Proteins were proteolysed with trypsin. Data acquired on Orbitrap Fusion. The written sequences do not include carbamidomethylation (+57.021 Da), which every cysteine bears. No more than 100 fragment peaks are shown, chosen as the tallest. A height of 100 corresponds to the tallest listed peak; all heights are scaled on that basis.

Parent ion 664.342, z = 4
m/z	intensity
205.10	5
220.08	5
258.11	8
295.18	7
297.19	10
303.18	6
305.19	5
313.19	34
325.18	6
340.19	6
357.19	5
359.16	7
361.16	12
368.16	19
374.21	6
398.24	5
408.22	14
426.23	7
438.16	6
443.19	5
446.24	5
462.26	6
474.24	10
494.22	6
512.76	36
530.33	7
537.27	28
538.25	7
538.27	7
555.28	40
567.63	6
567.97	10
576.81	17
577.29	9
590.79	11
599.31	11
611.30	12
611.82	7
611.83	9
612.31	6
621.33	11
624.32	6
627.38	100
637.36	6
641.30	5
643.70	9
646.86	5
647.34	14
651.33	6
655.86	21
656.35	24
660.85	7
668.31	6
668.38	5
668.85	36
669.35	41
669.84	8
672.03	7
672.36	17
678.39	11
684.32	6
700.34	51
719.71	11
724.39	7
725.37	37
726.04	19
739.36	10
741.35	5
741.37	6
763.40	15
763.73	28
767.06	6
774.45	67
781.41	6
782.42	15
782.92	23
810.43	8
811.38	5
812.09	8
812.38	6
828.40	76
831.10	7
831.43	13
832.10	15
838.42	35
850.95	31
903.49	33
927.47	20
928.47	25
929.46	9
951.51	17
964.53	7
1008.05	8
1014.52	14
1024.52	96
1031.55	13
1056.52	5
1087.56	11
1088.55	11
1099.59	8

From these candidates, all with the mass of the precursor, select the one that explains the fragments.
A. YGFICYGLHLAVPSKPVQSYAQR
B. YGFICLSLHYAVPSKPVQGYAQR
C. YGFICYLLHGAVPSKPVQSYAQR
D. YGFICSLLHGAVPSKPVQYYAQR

Which one? D, YGFICSLLHGAVPSKPVQYYAQR. Matched b and y ion counts: 11 for A, 12 for B, 11 for C and 20 for D.

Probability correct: 0.99
Assigned peaks:
303.18,y2
374.21,y3
537.27,y4
700.34,y5
828.40,y6
927.47,y7
1024.52,y8
512.76,y8^2+
576.81,y9^2+
668.85,y11^2+
446.24,y11^3+
782.42,y14^2+
850.95,y15^2+
567.63,y15^3+
672.03,y18^3+
1087.56,y19^2+
725.37,y19^3+
812.09,y21^3+
831.10,y22^3+
368.16,b3
357.19,y3-NH3
811.38,y6-NH3
611.82,y10-NH3^2+
295.18,int. PSK-H2O
313.19,int. PSK
474.24,int. ICSL
637.36,int. PSKPVQ
567.97,y15^3+ isotope
669.35,y11^2+ isotope
672.36,y18^3+ isotope
782.92,y14^2+ isotope
831.43,y22^3+ isotope